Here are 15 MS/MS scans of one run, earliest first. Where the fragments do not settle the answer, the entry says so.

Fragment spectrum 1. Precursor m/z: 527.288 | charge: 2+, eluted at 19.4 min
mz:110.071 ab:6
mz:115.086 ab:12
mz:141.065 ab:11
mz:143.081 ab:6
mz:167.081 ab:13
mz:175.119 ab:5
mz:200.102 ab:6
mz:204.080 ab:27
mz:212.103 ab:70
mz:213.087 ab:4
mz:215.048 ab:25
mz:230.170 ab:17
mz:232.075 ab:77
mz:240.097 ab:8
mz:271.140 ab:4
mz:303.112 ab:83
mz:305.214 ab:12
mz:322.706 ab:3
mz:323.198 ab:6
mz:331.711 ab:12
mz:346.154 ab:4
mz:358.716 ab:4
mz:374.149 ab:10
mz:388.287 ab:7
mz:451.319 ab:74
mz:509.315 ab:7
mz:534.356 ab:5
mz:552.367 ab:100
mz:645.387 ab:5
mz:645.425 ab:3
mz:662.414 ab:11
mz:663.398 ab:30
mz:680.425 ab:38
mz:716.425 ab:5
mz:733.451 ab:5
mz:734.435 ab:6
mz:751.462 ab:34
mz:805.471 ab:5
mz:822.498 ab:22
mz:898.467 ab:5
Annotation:
451.32	y1
552.37	y2
680.43	y3
751.46	y4
822.50	y5
232.08	b2
303.11	b3
374.15	b4
534.36	y2-H2O
662.41	y3-H2O
663.40	y3-NH3
733.45	y4-H2O
734.44	y4-NH3
805.47	y5-NH3
204.08	a2
346.15	a4
115.09	AA-CO internal
143.08	AA internal
200.10	AQ internal
271.14	AAQ internal
305.21	tag ion
Assignment: AC(cam)AAQTK(tmtpro)
Estimated confidence: 0.99
Runners-up: none
PTMs: carbamidomethylation on C2 and a TMTpro tag on K7; Monoisotopic mass: 1052.5609 Da; Cleavages seen: 5 of 6; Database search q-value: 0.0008; Source protein: 26S proteasome regulatory subunit 6A (Psmc3, O88685); Protein positions: 242-248

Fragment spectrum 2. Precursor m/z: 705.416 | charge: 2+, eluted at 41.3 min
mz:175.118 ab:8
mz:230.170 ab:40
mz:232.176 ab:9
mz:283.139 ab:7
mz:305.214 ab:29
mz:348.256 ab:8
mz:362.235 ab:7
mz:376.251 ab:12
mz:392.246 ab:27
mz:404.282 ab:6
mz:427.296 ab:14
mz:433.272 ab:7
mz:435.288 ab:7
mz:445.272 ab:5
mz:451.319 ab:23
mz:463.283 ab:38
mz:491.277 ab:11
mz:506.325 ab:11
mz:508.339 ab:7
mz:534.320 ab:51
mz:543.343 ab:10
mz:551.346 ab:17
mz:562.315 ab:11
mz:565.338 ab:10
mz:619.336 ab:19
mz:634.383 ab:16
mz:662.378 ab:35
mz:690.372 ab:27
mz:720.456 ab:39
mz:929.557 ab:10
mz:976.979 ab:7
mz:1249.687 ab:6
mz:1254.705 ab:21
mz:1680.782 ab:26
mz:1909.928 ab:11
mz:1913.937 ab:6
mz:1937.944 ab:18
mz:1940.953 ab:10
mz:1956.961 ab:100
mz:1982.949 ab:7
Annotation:
451.32	y1
720.46	y4
362.24	b1
491.28	b2
562.32	b3
619.34	b4
690.37	b5
463.28	a2
534.32	a3
662.38	a5
305.21	tag ion
Assignment: (tmtpro)-GEAGAP(ox)GVK(tmtpro)
Estimated confidence: 0.70
Runners-up: something else, 0.30

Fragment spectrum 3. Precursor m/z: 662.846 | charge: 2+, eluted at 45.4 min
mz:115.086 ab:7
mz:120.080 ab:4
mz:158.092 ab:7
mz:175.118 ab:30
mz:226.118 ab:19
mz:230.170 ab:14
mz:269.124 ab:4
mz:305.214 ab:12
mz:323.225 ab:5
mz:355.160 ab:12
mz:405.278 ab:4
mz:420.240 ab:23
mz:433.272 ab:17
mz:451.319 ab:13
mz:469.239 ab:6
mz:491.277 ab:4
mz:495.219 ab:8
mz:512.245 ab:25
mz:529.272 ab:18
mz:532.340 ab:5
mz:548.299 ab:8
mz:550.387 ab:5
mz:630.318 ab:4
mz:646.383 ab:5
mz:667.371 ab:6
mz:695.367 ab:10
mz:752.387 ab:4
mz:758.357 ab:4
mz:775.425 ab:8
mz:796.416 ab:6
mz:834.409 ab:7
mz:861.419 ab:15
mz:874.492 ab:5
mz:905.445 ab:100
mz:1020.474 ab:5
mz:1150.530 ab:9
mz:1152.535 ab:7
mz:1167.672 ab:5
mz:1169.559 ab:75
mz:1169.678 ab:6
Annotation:
175.12	y1
529.27	y4
630.32	y5
834.41	y7
905.45	y8
420.24	b1
491.28	b2
548.30	b3
695.37	b4
796.42	b5
158.09	y1-NH3
512.25	y4-NH3
667.37	a4
226.12	PQ internal
355.16	PQE internal
120.08	immonium F
305.21	tag ion
Assignment: (tmtpro)-N(deam)AGFTPQER
Estimated confidence: 0.99
Runners-up: none
PTMs: a TMTpro tag on the N-terminus and deamidation on N1; Monoisotopic mass: 1323.6744 Da; Cleavages seen: 6 of 8; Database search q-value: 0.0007; Source protein: DNA repair nuclease/redox regulator APEX1 (Apex1, P28352); Protein positions: 228-236

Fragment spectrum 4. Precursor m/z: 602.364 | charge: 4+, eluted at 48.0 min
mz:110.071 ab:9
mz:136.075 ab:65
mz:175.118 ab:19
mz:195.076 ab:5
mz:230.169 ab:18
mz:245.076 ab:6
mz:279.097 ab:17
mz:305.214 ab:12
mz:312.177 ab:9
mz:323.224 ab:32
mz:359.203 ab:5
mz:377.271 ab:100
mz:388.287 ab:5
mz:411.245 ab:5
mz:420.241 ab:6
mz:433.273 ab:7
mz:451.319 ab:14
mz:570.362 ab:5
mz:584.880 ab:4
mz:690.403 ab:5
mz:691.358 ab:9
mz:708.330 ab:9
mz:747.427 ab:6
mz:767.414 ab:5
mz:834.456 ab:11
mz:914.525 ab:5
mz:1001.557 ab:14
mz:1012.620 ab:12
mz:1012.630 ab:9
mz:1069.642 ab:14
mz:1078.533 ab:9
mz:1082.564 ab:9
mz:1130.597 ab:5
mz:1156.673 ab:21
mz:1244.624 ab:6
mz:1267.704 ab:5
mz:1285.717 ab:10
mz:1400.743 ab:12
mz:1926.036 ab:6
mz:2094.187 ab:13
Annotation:
451.32	y1
584.88	y5++
691.36	b4
305.21	tag ion
Assignment: (tmtpro)-AEADK(tmtpro)N(deam)DK(tmtpro)AVK(tmtpro)
Estimated confidence: 0.45
Runners-up: something else, 0.55

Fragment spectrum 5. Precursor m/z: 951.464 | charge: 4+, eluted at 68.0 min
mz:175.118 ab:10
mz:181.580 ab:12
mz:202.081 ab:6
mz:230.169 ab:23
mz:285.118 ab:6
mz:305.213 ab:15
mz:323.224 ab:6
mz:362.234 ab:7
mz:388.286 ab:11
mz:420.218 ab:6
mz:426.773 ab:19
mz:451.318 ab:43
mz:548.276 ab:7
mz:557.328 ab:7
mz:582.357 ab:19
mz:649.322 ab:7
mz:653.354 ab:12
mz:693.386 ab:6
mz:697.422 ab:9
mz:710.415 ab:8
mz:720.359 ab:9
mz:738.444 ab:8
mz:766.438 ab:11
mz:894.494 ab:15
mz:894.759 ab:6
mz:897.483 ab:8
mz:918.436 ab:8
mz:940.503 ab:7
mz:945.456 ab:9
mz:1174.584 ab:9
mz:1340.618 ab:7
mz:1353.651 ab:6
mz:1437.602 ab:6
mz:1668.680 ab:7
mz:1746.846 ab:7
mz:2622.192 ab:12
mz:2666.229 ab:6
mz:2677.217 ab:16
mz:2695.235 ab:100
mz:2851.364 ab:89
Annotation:
451.32	y1
582.36	y2
710.42	y3
940.50	y5
202.08	b2
693.39	y3-NH3
285.12	b3-H2O
305.21	tag ion
Assignment: SNTQPSSC(cam)SSEVSK(tmtpro)PDGAGEGPAQSLTEQMK(tmtpro)
Estimated confidence: 0.60
Runners-up: something else, 0.40

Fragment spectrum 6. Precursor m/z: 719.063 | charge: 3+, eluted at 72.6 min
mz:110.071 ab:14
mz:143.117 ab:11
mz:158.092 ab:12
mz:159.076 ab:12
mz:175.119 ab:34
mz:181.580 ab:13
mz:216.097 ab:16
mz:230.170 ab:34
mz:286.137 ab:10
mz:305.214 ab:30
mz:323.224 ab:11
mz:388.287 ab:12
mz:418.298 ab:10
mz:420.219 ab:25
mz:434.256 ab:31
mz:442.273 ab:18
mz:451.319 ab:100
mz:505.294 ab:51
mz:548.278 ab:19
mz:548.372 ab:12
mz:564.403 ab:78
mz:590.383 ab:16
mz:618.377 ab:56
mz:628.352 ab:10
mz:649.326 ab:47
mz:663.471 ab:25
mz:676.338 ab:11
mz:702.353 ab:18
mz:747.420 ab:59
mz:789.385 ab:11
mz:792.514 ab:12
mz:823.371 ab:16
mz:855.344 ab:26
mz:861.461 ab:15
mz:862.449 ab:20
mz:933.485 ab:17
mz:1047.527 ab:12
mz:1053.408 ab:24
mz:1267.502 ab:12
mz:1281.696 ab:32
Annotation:
451.32	y1
564.40	y2
663.47	y3
792.51	y4
861.46	y13++
434.26	b1
505.29	b2
618.38	b3
747.42	b4
862.45	b5
933.49	b6
1047.53	b7
590.38	a3
216.10	NT internal
305.21	tag ion
Assignment: (tmtpro)-EALEN(deam)ANTNTEVLK(tmtpro)
Estimated confidence: 0.90
Runners-up: (tmtpro)-EALENAN(deam)TNTEVLK(tmtpro), 0.05
The peaks do not settle the modification site.
PTMs: a TMTpro tag on the N-terminus, deamidation on N5 and a TMTpro tag on K14; Monoisotopic mass: 2154.1665 Da; Cleavages seen: 11 of 13; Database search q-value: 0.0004; Source protein: Charged multivesicular body protein 4b (Chmp4b, Q9D8B3); Protein positions: 94-107

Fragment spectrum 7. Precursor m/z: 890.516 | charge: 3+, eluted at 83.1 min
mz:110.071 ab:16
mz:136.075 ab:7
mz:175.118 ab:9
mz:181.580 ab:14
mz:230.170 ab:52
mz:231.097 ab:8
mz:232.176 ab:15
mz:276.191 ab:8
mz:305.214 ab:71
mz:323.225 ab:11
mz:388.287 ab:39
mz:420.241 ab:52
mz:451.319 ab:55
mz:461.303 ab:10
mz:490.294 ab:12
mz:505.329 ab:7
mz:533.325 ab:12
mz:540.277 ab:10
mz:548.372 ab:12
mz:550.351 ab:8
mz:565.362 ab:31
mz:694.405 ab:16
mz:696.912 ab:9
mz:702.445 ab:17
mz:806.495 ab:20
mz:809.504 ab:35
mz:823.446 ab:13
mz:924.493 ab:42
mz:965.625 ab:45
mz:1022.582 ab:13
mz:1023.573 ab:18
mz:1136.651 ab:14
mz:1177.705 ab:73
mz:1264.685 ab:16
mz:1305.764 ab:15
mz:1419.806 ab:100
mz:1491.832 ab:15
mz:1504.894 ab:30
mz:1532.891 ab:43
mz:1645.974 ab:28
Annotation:
451.32	y1
565.36	y2
694.41	y3
823.45	y4
924.49	y5
1136.65	y7
1491.83	y11
420.24	b1
533.33	b2
965.63	b3
1177.71	b5
1305.76	b7
1419.81	b8
1532.89	b9
1645.97	b10
505.33	a2
1504.89	a9
231.10	TE internal
305.21	tag ion
Assignment: (tmtpro)-DLK(tmtpro)PN(deam)GANILVTEENK(tmtpro) as its M+1 isotope
Estimated confidence: 0.90
Runners-up: none
PTMs: a TMTpro tag on the N-terminus, a TMTpro tag on K3, deamidation on N5 and a TMTpro tag on K16; Monoisotopic mass: 2667.5265 Da; Cleavages seen: 13 of 15; Source protein: E3 ubiquitin-protein ligase HUWE1 (Huwe1, Q7TMY8); Protein positions: 4191-4206

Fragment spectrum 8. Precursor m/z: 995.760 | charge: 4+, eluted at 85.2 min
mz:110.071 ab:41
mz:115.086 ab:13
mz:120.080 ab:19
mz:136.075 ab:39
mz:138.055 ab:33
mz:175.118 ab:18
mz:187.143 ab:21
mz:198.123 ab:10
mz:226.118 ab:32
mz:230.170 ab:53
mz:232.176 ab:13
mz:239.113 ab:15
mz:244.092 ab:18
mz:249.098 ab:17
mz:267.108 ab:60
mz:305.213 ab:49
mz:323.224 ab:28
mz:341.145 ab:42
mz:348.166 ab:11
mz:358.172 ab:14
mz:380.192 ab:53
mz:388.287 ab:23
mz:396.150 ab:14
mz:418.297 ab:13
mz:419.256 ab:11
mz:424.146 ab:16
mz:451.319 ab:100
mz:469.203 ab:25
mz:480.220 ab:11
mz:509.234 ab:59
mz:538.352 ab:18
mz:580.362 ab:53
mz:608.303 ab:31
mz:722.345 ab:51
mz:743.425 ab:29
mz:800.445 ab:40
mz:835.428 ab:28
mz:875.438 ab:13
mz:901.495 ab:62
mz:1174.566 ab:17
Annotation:
451.32	y1
580.36	y2
743.43	y3
800.45	y4
901.50	y5
380.19	b3
509.23	b4
608.30	b5
722.35	b6
835.43	b7
198.12	QP-CO internal
226.12	QP internal
239.11	EH-CO internal
244.09	QD internal
249.10	EH-H2O internal
267.11	EH internal
341.15	PQD internal
396.15	EHE internal
469.20	QPQD internal
480.22	HEVN internal
875.44	PDK(tmtpro)DD internal
110.07	immonium H
120.08	immonium F
136.08	immonium Y
305.21	tag ion
Assignment: LEHEVNIQFPDK(tmtpro)DDGNQPQDQITITGYEK(tmtpro)
Estimated confidence: 0.90
Runners-up: none
PTMs: a TMTpro tag on K12 and a TMTpro tag on K29; Monoisotopic mass: 3979.0096 Da; Cleavages seen: 10 of 28; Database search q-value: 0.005; Source protein: Vigilin (Hdlbp, Q8VDJ3); Protein positions: 1080-1108

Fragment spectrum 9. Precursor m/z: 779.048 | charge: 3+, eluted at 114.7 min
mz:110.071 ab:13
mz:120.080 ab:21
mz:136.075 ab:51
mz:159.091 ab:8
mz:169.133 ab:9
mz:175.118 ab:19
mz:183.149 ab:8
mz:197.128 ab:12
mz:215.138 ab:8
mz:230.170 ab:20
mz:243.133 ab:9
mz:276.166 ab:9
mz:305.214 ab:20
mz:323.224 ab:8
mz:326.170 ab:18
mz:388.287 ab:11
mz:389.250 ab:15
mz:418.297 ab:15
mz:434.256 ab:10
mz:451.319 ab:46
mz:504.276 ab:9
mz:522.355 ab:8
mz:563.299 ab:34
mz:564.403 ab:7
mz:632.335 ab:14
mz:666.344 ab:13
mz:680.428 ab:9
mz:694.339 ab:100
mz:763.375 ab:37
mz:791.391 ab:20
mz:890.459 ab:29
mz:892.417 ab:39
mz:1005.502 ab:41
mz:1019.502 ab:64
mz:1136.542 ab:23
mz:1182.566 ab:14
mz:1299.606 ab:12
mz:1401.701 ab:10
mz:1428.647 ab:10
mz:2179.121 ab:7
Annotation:
175.12	y1
276.17	y2
389.25	y3
504.28	y4
632.34	y5
763.38	y6
892.42	y7
1005.50	y8
434.26	b1
563.30	b2
694.34	b3
791.39	b4
890.46	b5
1019.50	b6
1182.57	b7
666.34	a3
169.13	PV-CO internal
197.13	PV internal
215.14	IT internal
243.13	LE internal
326.17	PVE internal
136.08	immonium Y
305.21	tag ion
Assignment: (tmtpro)-EEMPVEYM(ox)LEMQDITR as its M+1 isotope
Estimated confidence: 0.90
Runners-up: none
PTMs: a TMTpro tag on the N-terminus and oxidation on M8; Monoisotopic mass: 2333.0914 Da; Cleavages seen: 15 of 15; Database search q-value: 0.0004; Source protein: Beta-hexosaminidase subunit alpha (Hexa, P29416); Protein positions: 393-408

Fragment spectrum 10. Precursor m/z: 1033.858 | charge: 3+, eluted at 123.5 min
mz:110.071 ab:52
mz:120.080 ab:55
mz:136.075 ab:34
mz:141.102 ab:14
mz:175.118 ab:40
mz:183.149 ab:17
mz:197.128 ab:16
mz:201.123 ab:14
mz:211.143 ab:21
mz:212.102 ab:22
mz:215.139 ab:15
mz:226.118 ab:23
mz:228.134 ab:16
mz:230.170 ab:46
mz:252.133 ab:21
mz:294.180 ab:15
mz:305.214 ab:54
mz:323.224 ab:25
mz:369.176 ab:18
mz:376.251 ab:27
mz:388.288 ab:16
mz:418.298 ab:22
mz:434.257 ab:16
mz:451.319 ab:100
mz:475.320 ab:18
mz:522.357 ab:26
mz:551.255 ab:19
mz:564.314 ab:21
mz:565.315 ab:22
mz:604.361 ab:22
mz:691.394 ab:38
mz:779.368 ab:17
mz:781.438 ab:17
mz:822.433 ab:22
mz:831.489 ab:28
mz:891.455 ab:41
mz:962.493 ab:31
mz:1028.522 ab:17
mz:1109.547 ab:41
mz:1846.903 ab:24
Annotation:
451.32	y1
522.36	y2
781.44	y5
376.25	b1
475.32	b2
691.39	b4
822.43	b5
1109.55	b8
891.46	b6-H2O
962.49	b7-H2O
136.08	immonium Y
305.21	tag ion
Assignment: (tmtpro)-AVSEMSAEIGAMISVSSAEYGSDAK(tmtpro) as its M+1 isotope
Estimated confidence: 0.90
Runners-up: none
PTMs: a TMTpro tag on the N-terminus and a TMTpro tag on K25; Monoisotopic mass: 3097.5445 Da; Cleavages seen: 8 of 24; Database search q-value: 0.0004; Source protein: Protein PRRC2C (Prrc2c, Q3TLH4); Protein positions: 2112-2136

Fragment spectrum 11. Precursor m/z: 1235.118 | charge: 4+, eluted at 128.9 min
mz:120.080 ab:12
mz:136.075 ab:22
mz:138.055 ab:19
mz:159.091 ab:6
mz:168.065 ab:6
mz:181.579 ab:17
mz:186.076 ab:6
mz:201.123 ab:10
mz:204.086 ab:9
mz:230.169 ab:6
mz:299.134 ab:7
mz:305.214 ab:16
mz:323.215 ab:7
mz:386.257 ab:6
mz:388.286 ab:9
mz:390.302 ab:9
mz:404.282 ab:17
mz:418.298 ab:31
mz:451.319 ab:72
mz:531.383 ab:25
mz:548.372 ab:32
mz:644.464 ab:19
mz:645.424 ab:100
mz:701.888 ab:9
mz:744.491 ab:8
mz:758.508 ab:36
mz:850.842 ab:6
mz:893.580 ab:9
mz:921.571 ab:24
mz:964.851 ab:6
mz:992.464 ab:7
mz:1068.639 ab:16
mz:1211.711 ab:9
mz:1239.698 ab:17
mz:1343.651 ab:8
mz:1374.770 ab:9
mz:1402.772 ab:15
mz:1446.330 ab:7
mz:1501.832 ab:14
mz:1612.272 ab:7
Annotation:
451.32	y1
548.37	y2
645.42	y3
323.22	y3++
744.49	y4
1374.77	y10
418.30	b1
531.38	b2
644.46	b3
758.51	b4
921.57	b5
1068.64	b6
1239.70	b8
1402.77	b9
1501.83	b10
390.30	a1
893.58	a5
1211.71	a8
201.12	LS internal
299.13	PNS internal
120.08	immonium F
136.08	immonium Y
159.09	immonium W
305.21	tag ion
Assignment: (tmtpro)-ILLNYFGNYVPNSWTQEN(deam)GC(cam)ALC(cam)DVDTIDLSTVDVPPK(tmtpro)
Estimated confidence: 0.70
Runners-up: (tmtpro)-ILLNYFGNYVPN(deam)SWTQENGC(cam)ALC(cam)DVDTIDLSTVDVPPK(tmtpro), 0.15; something else, 0.15
Source protein: Procollagen-lysine,2-oxoglutarate 5-dioxygenase 2 (Plod2, Q9R0B9); Protein positions: 260-297

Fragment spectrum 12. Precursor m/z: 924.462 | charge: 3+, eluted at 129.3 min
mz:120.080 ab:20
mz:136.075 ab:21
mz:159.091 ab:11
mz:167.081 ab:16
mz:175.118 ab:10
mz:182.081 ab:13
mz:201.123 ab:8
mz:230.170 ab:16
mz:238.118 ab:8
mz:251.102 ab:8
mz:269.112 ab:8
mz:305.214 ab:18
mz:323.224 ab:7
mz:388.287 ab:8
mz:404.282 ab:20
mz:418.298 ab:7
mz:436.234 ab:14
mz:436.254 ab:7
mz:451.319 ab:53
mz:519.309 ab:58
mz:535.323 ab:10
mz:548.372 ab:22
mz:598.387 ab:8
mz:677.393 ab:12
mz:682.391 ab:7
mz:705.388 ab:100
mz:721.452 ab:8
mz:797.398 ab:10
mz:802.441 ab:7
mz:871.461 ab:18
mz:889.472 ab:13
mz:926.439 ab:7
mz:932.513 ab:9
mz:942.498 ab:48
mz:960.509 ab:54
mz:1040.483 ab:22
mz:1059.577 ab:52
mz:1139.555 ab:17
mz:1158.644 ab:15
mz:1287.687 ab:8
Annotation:
451.32	y1
598.39	y2
797.40	b4
926.44	b5
1040.48	b6
1139.56	b7
120.08	immonium F
159.09	immonium W
305.21	tag ion
Assignment: (tmtpro)-EFSEENVLFWLAC(cam)EDFK(tmtpro)
Estimated confidence: 0.65
Runners-up: something else, 0.35

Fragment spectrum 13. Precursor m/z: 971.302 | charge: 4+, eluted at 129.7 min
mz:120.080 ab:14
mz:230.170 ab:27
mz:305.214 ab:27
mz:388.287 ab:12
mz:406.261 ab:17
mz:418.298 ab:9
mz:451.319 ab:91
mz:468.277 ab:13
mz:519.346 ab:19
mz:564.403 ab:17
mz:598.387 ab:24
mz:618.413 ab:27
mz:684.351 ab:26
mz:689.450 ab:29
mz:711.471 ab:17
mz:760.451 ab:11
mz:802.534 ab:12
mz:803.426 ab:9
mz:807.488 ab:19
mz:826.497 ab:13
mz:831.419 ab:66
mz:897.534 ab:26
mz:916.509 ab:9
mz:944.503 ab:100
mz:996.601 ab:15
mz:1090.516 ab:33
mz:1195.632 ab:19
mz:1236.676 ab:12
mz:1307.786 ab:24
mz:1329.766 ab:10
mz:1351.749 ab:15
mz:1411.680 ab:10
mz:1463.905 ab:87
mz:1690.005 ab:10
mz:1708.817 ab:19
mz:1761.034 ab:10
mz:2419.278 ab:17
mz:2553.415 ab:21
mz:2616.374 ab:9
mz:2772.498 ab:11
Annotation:
451.32	y1
598.39	y2
711.47	y3
826.50	y4
897.53	y5
996.60	y6
1329.77	y9
2419.28	y19
406.26	b1
519.35	b2
618.41	b3
689.45	b4
802.53	b5
1463.91	b8
1690.01	b10
1761.03	b11
2553.42	b18
120.08	immonium F
305.21	tag ion
Assignment: (tmtpro)-TIVAINK(tmtpro)DPEAPIFQVADYGIVADLFK(tmtpro) plus a sodium ion in place of a proton (+21.982 Da), site not determined
Estimated confidence: 0.90
Runners-up: none
Source protein: Electron transfer flavoprotein subunit alpha, mitochondrial (Etfa, Q99LC5); Protein positions: 295-321

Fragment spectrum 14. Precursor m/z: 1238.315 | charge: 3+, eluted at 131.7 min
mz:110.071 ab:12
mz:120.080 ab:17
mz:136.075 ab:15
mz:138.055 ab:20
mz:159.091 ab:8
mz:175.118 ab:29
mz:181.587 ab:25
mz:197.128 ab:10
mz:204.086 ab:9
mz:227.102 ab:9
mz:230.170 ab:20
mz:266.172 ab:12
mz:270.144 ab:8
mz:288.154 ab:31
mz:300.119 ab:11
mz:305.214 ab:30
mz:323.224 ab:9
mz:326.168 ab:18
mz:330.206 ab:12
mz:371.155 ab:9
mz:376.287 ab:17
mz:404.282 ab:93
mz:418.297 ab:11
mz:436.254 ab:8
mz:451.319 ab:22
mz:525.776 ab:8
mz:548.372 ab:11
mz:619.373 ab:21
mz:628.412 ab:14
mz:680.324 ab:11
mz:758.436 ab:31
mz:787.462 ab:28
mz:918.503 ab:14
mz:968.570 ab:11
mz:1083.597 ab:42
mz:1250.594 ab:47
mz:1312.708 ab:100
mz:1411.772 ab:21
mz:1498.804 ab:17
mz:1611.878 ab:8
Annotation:
175.12	y1
628.41	y6
1312.71	y12
1411.77	y13
1498.80	y14
1611.88	y15
404.28	b1
758.44	b4
968.57	b6
1083.60	b7
918.50	y17-H2O++
376.29	a1
197.13	VP internal
227.10	EP internal
300.12	DPS internal
326.17	PLD internal
371.16	PSDA internal
680.32	PQEPLD internal
120.08	immonium F
305.21	tag ion
Assignment: (tmtpro)-VPQEPLDPSDAEEFLELSVPEESLEGLIVAR as its M+1 isotope
Estimated confidence: 0.90
Runners-up: none
PTMs: a TMTpro tag on the N-terminus; Monoisotopic mass: 3710.9103 Da; Cleavages seen: 10 of 30; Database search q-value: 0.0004; Source protein: Retrotransposon Gag-like protein 3 (Rtl3, Q6P1Y1); Protein positions: 267-297

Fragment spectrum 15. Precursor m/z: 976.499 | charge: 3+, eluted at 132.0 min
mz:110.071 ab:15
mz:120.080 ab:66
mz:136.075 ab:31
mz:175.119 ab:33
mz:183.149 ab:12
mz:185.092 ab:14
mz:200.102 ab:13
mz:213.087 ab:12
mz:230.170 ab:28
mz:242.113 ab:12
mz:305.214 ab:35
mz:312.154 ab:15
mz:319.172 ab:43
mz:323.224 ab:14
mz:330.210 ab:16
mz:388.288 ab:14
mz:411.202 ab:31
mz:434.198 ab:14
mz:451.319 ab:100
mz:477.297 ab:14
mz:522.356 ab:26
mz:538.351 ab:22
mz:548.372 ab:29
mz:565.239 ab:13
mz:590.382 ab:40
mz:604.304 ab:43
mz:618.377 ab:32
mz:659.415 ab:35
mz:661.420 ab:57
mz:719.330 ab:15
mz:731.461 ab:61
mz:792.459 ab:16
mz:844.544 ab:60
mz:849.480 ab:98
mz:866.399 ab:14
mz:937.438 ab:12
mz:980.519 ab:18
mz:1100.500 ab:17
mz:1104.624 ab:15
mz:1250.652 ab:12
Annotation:
175.12	y1
319.17	y3
434.20	y4
565.24	y5
618.38	b3
731.46	b4
844.54	b5
1104.62	b7
590.38	a3
120.08	immonium F
305.21	tag ion
Assignment: (tmtpro)-AIELLMETAEVEQNGGLFIMN(deam)GSR
Estimated confidence: 0.90
Runners-up: none
PTMs: a TMTpro tag on the N-terminus and deamidation on N21; Monoisotopic mass: 2926.4741 Da; Cleavages seen: 8 of 23; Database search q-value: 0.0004; Source protein: Phosphorylated adapter RNA export protein (Phax, Q9JJT9); Protein positions: 249-272

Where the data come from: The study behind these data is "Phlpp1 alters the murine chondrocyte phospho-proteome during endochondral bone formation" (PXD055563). Material from Mus musculus was analysed. The sample: material: chondrocytes; extract: total protein (unenriched); fraction: 03. The proteins underwent trypsin digestion. The data come from Orbitrap Fusion Lumos.